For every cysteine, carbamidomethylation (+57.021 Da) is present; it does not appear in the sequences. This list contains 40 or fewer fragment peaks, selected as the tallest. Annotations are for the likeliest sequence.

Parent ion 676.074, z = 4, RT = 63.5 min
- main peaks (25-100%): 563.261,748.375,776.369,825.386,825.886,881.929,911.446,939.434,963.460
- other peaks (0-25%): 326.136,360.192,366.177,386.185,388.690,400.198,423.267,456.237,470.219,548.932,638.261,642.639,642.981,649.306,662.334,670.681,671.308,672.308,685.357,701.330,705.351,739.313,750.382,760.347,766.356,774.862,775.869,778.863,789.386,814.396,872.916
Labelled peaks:
y_3 +YLK	423.267
y_5 +FD	685.357
y_6 +E	814.396
y_7 +P	911.446
y_7^2	456.237
y_11^2	701.330
y_12^2 +F	774.862
y_13^2 +T	825.386
y_14^2 +I	881.929
y_15^2 +Y	963.460
y_15^3	642.639
b_3 +RNE	400.198
b_4 +Y	563.261
b_6 +NV	776.369
b_6^2	388.690
b_7 +Y	939.434
b_7^2	470.219
b_18^3	760.347
y_12-NH3^2	766.356
y_14-H2O^2	872.916
a_6	748.375
int TFH	386.185
y_13^2 isotope	825.886
Rank 1: RNEYNVYITFHSHEPEFDYLK
How sure: confident, 99%
Other possibilities: nothing close
Formula: C125H173N31O37; Calculated monoisotopic mass: 2700.2609 Da; Explained intensity: 79%; Bonds covered: 11 of 20; Neutral mass: 2700.267 Da; Order not shown by the fragments: R1-E3, N5-V6, H11-E14, F17-D18, Y19-K21

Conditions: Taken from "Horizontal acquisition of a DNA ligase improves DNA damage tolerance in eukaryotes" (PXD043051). The analysed material came from Adineta vaga. Sample details: material: whole animal soluble protein extract. The digest was prepared with trypsin. The mass spectrometer was timsTOF Pro.